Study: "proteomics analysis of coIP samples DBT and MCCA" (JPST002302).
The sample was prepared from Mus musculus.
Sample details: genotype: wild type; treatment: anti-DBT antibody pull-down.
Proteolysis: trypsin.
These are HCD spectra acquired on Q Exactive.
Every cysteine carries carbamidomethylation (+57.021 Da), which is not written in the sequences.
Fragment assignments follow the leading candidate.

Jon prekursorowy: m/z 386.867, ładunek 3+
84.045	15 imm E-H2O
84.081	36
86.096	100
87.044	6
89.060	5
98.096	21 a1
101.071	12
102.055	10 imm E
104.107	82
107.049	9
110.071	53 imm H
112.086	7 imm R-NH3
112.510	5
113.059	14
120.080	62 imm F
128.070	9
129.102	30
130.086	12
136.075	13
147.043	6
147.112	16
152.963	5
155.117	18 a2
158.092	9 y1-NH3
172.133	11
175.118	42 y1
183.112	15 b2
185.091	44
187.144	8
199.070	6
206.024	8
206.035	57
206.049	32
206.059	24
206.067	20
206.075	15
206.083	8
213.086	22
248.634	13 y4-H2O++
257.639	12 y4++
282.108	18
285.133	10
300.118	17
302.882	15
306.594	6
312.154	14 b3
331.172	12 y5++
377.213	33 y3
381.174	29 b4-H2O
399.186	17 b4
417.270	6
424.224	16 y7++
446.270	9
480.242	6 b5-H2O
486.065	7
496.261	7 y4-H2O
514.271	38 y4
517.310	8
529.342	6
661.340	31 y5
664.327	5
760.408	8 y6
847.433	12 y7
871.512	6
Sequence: (+26)-VGESVFHTTR
Chance of being right: 0.90
Could also be: none
PTMs: an acetaldehyde adduct on the N-terminus
Share of listed intensity explained: 41%
Bonds covered: 7 of 9
Source protein: NADH dehydrogenase [ubiquinone] 1 alpha subcomplex subunit 13 (Ndufa13, Q9ERS2)
Protein positions: 106-115
Organism: Mus musculus
Measured neutral mass: 1157.579 Da